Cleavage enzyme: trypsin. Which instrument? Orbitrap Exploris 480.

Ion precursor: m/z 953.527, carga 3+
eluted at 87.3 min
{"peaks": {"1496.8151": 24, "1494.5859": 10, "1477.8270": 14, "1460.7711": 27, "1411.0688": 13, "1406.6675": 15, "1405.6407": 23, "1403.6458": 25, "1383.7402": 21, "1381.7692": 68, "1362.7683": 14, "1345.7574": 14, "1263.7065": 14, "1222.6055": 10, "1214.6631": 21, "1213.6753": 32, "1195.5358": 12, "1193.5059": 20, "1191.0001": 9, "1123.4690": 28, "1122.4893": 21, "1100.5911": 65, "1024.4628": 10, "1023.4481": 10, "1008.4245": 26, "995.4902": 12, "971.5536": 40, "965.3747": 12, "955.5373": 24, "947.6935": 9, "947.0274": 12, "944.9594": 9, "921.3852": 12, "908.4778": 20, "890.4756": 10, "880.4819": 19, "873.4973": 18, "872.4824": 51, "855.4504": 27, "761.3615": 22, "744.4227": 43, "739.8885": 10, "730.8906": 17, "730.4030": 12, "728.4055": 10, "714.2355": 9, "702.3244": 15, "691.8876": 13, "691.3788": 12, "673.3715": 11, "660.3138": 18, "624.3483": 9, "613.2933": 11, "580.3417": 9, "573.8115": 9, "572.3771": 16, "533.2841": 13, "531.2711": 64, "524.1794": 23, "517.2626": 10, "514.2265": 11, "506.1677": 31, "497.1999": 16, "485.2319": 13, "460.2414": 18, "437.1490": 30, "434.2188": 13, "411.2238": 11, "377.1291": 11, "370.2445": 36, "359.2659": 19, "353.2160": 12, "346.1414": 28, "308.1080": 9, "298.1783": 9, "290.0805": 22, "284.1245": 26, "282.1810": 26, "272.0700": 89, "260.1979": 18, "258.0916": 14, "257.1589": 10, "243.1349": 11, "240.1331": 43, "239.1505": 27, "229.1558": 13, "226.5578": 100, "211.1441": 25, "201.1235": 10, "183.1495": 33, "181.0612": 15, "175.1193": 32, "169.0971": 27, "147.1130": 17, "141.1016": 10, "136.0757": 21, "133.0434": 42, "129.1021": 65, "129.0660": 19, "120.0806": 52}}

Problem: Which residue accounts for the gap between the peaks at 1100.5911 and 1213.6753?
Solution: The residue mass of leucine or isoleucine (L/I) is 113.0841, which matches the gap of 113.0842.

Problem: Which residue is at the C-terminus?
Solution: Lysine [K].

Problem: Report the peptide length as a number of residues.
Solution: 25 residues in total.

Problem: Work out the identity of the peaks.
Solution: 120.0806 (b2-H2O^2+), 129.1021 (y1-H2O), 136.0757 (Y immonium), 147.1130 (y1), 239.1505 (b2-H2O), 240.1331 (b2-NH3), 257.1589 (b2), 260.1979 (y2), 282.1810 (PAI internal), 284.1245 (DPA internal), 353.2160 (b3-NH3), 359.2659 (y3), 370.2445 (b3), 411.2238 (VVDP internal), 572.3771 (y5), 573.8115 (b9-H2O^2+), 580.3417 (b5-H2O), 673.3715 (b11-NH3^2+), 691.3788 (y13^2+), 728.4055 (b6-NH3), 730.4030 (b12-H2O^2+), 730.8906 (b12-NH3^2+), 739.8885 (y14-H2O^2+), 744.4227 (y7), 855.4504 (y8-NH3), 872.4824 (y8), 890.4756 (b7-H2O), 908.4778 (b7), 971.5536 (y9), 1100.5911 (y10), 1213.6753 (y11), 1263.7065 (b10), 1345.7574 (b11-NH3), 1362.7683 (b11), 1381.7692 (y13), 1460.7711 (b12-NH3), 1477.8270 (b12), 1496.8151 (y14)

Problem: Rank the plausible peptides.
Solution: QKLIDFYKQVVDPAIEVQGDNVVIK (99%)

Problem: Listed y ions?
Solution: y1, y2, y3, y5, y7, y8, y9, y10, y11, y13 and y14.